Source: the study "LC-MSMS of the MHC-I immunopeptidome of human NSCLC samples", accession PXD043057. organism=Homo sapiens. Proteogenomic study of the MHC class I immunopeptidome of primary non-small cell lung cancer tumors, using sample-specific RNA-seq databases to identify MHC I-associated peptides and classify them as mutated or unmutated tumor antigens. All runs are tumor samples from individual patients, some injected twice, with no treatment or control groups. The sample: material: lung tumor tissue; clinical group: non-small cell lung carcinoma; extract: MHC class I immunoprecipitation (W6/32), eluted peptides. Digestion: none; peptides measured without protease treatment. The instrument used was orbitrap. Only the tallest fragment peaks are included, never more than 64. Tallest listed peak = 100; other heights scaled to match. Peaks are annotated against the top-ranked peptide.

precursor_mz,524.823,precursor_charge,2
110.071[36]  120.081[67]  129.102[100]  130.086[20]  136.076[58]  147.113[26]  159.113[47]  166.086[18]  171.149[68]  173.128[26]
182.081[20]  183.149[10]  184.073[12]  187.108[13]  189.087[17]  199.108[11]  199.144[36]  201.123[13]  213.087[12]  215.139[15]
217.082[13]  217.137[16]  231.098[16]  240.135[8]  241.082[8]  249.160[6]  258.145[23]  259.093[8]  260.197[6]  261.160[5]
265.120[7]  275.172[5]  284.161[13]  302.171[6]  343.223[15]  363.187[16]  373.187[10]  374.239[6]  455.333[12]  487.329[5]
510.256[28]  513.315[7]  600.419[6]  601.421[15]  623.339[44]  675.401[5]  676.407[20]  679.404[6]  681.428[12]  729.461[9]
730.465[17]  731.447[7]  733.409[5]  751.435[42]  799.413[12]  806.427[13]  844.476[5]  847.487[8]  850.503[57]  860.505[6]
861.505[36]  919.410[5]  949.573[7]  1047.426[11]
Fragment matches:
147.113 y1
363.187 y3
510.256 y4
623.339 y5
751.435 y6
850.503 y7
949.573 y8
199.144 b2
129.102 y1-H2O
130.086 y1-NH3
258.145 y2-H2O
171.149 a2
120.081 Imm-F
First choice: VVVKLFSEK
Posterior probability: 0.99
Intensity explained: 44%; Bonds covered: 7 of 8; Protein: Peroxisomal acyl-coenzyme A oxidase 1 (ACOX1, Q15067); Protein positions: 534-542; Taxon: Homo sapiens; Stretches of unproven order: S7-E8